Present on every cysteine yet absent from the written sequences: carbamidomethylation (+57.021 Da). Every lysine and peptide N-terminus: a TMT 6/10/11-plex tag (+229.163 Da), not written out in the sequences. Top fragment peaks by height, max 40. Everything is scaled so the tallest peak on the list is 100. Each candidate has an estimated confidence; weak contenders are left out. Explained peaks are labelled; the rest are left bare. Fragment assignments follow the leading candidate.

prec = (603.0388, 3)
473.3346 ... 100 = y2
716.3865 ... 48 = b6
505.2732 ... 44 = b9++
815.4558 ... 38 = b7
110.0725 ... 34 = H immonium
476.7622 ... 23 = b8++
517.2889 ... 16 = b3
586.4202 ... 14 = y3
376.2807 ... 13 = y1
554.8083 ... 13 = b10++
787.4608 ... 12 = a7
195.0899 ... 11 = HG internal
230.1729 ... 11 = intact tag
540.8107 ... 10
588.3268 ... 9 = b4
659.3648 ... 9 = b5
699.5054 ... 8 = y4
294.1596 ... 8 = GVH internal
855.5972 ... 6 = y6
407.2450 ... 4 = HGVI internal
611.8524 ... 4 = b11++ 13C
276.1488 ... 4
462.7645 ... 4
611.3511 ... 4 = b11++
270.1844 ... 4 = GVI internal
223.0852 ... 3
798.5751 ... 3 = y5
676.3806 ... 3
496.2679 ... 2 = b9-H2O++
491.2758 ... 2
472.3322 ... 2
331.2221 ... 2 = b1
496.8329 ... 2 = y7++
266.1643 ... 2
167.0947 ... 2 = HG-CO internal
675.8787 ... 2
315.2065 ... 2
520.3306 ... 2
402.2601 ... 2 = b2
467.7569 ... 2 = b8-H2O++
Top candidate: TADAAGVHGVIIPK
Confidence: 99%
Modified residues: only the fixed ones; Chemical formula: C76[13C]8H141N19[15N]2O22; Theoretical neutral mass: 1806.0769 Da; Error: +9.8 ppm; Backbone bonds with an ion: 13 of 13; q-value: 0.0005; Protein match: RNA methyltransferase, TrmH family, group 3 (Dhaf_0401, B8G1U5); Neutral mass: 1806.095 Da

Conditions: Source organism: Desulfitobacterium hafniense DCB-2. Sample conditions: strain: DCB-2; material: cells; extract: OFF-Gel peptide fraction; fraction: 09. Digestion was done with trypsin. Instrument = Orbitrap Fusion Lumos; fragmentation = HCD.